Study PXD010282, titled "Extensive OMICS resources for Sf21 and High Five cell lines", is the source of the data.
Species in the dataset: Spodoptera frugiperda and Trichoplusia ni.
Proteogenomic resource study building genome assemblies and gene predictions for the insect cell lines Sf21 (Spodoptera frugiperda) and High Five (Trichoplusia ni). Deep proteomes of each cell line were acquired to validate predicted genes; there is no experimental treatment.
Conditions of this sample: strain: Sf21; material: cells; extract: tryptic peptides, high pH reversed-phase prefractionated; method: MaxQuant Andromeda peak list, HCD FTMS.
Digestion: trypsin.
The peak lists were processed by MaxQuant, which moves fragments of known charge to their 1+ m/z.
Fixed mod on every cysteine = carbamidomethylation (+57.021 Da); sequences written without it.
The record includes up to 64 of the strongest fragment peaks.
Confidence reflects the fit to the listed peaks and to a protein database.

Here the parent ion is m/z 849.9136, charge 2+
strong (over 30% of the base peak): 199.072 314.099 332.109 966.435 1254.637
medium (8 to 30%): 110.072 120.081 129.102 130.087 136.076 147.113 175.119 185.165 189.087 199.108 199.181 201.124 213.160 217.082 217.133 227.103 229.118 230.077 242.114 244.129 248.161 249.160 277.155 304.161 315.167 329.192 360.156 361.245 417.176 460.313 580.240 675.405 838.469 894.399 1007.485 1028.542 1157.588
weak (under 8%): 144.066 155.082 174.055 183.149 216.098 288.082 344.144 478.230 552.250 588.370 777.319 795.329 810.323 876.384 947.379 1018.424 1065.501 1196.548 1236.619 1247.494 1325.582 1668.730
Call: DTDLPEW[+3.9949]YSQVITK (confidence 0.90)
Modifications: oxidation to kynurenine on W7 | Calculated monoisotopic mass: 1697.8148 Da | Observed mass: 1697.813 Da
Annotation: 129.102 (y1-H2O) | 130.087 (y1-NH3) | 136.076 (imm Y) | 147.113 (y1) | 185.165 (VI-CO internal) | 189.087 (a2) | 199.072 (b2-H2O) | 199.108 (PE-CO internal) | 201.124 (DL-CO internal) | 213.160 (VI internal) | 216.098 (SQ internal) | 217.082 (b2) | 227.103 (PE internal) | 229.118 (DL internal) | 248.161 (y2) | 314.099 (b3-H2O) | 315.167 (SQV internal) | 332.109 (b3) | 361.245 (y3) | 417.176 (PEW[+3.9949] internal) | 460.313 (y4) | 478.230 (YSQV internal) | 580.240 (PEW[+3.9949]Y internal) | 588.370 (y5) | 675.405 (y6) | 795.329 (PEW[+3.9949]YSQ internal) | 838.469 (y7) | 1028.542 (y8) | 1157.588 (y9) | 1236.619 (y10-H2O) | 1254.637 (y10)